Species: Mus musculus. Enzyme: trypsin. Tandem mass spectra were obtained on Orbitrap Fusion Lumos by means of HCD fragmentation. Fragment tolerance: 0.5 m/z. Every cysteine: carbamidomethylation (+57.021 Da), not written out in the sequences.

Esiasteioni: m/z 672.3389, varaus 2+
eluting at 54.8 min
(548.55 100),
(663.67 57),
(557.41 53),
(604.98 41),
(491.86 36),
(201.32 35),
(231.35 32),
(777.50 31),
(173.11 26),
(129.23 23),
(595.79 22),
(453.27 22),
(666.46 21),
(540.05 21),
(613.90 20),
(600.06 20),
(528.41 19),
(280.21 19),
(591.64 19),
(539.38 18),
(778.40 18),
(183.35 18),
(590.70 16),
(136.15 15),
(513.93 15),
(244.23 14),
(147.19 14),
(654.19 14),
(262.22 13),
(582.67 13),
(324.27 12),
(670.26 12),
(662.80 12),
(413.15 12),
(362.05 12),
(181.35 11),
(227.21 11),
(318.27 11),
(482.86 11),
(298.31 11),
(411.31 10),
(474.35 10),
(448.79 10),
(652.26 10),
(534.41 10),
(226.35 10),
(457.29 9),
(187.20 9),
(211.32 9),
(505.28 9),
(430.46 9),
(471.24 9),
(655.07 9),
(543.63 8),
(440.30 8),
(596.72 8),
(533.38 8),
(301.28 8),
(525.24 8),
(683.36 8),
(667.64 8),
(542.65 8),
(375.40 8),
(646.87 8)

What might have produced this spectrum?
  QDGEKEEPLSIV, high

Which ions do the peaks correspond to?
227.21 (b2-NH3), 231.35 (y2), 244.23 (b2), 301.28 (b3), 318.27 (y3), 413.15 (b4-NH3), 528.41 (y5), 557.41 (b10 2+), 663.67 (prec-H2O 2+), 670.26 (b6-NH3)

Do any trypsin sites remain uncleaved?
n = 1; after K5.

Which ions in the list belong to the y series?
y2, y3 and y5.